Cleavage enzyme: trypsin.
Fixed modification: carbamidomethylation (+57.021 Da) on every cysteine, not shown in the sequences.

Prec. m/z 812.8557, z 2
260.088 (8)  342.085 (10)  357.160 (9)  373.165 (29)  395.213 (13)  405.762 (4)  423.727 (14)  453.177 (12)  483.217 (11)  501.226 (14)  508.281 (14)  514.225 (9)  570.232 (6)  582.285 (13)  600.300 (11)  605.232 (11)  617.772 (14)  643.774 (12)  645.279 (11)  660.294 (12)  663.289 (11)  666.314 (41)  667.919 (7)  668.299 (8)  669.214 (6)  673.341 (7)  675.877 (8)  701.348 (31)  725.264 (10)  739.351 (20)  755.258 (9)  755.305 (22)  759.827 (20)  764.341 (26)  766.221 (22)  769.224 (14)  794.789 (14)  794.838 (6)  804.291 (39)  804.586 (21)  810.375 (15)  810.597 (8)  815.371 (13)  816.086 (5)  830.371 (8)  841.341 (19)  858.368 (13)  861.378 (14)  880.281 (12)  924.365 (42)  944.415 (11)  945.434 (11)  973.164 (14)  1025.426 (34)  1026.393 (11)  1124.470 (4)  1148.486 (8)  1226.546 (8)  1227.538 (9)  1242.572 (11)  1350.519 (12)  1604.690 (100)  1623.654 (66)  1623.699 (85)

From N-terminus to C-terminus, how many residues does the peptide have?
A total of 15 residues.

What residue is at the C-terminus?
Lysine, written K.

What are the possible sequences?
- DGSLQVTCTDQDTGK, confident

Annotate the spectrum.
* 260.09 = b3
* 373.17 = b4
* 483.22 = b5-H2O
* 501.23 = b5
* 582.29 = b6-H2O
* 600.30 = b6
* 617.77 = y11-H2O^2+
* 645.28 = y6-H2O
* 663.29 = y6
* 701.35 = b7
* 764.34 = y7
* 861.38 = b8
* 924.37 = y8
* 944.42 = b9-H2O
* 1025.43 = y9
* 1124.47 = y10

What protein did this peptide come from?
Heat shock 70 kDa protein 14 (Hspa14, Q99M31), residues 485 to 499.

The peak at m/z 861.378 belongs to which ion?
The identity of the m/z 861.378 peak is b8: the first 8 residues (DGSLQVTC), charge 1+.

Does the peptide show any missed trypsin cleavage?
Count: 0.